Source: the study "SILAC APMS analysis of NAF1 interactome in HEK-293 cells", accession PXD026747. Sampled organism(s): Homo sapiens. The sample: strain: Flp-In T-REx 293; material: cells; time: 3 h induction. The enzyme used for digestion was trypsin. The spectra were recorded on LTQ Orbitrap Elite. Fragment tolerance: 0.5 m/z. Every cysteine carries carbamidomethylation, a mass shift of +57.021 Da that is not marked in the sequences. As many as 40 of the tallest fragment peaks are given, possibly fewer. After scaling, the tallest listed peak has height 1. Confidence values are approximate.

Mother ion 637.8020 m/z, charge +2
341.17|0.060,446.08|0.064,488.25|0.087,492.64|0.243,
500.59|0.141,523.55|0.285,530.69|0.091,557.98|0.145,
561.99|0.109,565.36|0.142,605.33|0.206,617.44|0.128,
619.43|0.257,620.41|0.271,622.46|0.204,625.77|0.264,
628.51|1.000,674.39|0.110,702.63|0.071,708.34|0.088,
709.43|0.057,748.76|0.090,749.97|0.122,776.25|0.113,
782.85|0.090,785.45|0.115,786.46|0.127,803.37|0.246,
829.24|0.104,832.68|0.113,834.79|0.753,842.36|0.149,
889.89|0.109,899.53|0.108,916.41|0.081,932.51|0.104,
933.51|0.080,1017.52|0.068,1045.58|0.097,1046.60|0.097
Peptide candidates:
  CPTLEQYAMR(+6) (99%)
Mods: a heavy SILAC label on R10
Formula: C47[13C]6H85N15O17S2
Precursor mass error: +0.3 ppm
Bonds covered: 5 of 9
Source protein: T-complex protein 1 subunit epsilon (CCT5, P48643)
Identified fragments:
* 674.39 = y(5)
* 803.37 = y(6)
* 916.41 = y(7)
* 1017.52 = y(8)
* 557.98 = y(9)++
* 785.45 = y(6)-H2O
* 899.53 = y(7)-NH3
* 341.17 = b(3)-H2O
* 628.51 = precursor-H2O++